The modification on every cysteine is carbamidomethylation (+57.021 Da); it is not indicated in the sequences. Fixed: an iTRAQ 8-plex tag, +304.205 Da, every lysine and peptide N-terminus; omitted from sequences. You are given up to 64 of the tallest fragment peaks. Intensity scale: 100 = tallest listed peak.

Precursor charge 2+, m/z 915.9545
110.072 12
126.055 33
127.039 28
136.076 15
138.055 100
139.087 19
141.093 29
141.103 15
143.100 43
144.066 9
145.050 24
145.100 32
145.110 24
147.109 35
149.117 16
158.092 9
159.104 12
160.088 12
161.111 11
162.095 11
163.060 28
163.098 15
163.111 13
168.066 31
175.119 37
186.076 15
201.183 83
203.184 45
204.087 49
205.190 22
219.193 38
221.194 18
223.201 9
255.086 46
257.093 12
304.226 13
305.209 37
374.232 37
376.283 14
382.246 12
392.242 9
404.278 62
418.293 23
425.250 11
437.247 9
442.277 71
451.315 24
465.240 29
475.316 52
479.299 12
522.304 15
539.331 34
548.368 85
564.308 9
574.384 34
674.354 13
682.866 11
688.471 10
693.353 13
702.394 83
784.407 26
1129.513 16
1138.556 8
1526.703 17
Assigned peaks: 136.08: immonium Y; 158.09: y(1)-NH3; 175.12: y(1); 425.25: y(4)-NH3; 437.25: a(1); 442.28: y(4); 465.24: b(1); 522.30: y(5)-NH3; 539.33: y(5); 564.31: b(2); 693.35: b(3); 702.39: y(6); 1129.51: b(7); 1138.56: y(10)
Leading candidate: CVESFSDYPPLGR
Match probability: 99%
Modified residues: only the fixed ones
Precursor mass error: +1.1 ppm
Explained intensity: 21%
Cleavages seen: 7 of 12
Neutral mass: 1829.894 Da

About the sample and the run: The material is from Homo sapiens. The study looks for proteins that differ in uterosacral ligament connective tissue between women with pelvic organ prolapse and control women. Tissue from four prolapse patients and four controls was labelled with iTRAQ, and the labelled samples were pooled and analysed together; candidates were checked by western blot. Conditions of this sample: material: uterosacral ligament connective tissue. Proteins were proteolysed with trypsin. The experiment used Q Exactive as its mass spectrometer.